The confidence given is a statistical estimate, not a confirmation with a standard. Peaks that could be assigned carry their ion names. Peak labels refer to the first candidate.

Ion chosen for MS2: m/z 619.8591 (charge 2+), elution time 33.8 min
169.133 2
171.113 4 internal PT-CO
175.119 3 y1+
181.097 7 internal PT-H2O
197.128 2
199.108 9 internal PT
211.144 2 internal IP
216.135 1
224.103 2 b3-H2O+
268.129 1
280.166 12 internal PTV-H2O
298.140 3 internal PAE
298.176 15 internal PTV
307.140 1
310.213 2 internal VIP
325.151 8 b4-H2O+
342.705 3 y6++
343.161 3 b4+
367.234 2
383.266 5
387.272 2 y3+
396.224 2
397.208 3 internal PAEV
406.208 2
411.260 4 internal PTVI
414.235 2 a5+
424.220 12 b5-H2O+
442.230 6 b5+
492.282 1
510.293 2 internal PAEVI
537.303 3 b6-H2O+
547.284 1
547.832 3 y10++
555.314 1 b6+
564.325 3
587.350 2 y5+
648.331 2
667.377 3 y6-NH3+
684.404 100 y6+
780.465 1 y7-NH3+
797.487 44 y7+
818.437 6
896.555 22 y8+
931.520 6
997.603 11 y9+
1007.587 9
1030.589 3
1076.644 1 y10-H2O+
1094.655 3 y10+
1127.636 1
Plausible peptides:
#1 GSPTVIPAEVIR - 99%
Calculated monoisotopic mass: 1237.7030 Da | Precursor mass error: +0.5 ppm | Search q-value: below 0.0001 | Order not fixed by the main ion series: G1-S2, A8-E9, V10-I11

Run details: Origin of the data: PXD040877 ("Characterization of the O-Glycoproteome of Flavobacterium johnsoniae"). The analysed material came from Flavobacterium johnsoniae UW101. Enzymatic digestion was performed using trypsin. Analysis was carried out on Orbitrap Fusion Lumos.